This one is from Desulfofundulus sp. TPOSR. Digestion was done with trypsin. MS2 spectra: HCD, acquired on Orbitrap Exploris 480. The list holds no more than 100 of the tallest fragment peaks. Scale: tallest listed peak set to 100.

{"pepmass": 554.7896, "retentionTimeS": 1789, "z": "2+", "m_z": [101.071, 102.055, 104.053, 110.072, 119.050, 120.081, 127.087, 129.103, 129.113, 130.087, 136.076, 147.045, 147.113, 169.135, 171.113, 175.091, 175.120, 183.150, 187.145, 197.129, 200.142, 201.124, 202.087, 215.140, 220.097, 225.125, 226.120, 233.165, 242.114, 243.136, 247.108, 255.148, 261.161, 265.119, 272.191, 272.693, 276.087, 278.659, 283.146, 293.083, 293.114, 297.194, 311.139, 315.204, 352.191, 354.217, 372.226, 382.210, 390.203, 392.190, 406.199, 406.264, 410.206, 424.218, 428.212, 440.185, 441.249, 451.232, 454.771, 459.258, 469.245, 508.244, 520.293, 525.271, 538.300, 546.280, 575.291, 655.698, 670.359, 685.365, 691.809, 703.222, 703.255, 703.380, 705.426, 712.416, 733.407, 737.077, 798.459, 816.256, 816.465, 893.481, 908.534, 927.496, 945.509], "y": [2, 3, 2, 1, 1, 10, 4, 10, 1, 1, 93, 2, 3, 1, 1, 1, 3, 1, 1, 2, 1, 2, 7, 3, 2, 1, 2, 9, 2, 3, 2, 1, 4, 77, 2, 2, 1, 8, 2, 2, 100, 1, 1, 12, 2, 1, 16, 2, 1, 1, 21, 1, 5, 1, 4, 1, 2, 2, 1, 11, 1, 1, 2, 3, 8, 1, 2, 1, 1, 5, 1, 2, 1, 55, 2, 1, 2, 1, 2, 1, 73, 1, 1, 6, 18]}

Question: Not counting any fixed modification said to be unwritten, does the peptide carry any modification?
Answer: No, none to report.

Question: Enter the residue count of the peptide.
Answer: 10 residues long.

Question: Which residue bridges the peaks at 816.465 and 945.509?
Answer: A gap of 129.044 fits glutamate (E), residue mass 129.043.

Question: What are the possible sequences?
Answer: YELFPSGPAK, 99%

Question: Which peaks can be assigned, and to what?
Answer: 102.055 is imm. E, 120.081 is imm. F, 129.103 is y1-H2O, 130.087 is y1-NH3, 136.076 is imm. Y, 147.113 is y1, 200.142 is y2-H2O, 201.124 is y2-NH3, 215.140 is int. EL-CO, 225.125 is int. EL-H2O, 226.120 is int. GPA, 233.165 is int. LF-CO, 242.114 is int. PSG, 243.136 is int. EL, 261.161 is int. LF, 265.119 is a2, 278.659 is y6 2+, 293.114 is b2, 297.194 is y3-H2O, 315.204 is y3, 352.191 is y7 2+, 354.217 is y4-H2O, 372.226 is y4, 390.203 is int. ELF, 406.199 is b3, 410.206 is int. PSGPA, 441.249 is y5-H2O, 459.258 is y5, 538.300 is y6-H2O, 546.280 is precursor-NH3 2+, 685.365 is y7-H2O, 703.380 is y7, 798.459 is y8-H2O, 816.465 is y8, 927.496 is y9-H2O, 945.509 is y9

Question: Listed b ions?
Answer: b2 and b3.

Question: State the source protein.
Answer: TusE/DsrC/DsvC family sulfur relay protein (tusE, A0A6N7IRJ8, Desulfofundulus thermobenzoicus), residues 81 to 90; the same sequence is also encoded elsewhere (other genes: 1).

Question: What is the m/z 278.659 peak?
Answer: For m/z 278.659, the assignment is y6 2+: the last 6 residues (PSGPAK), charge 2+.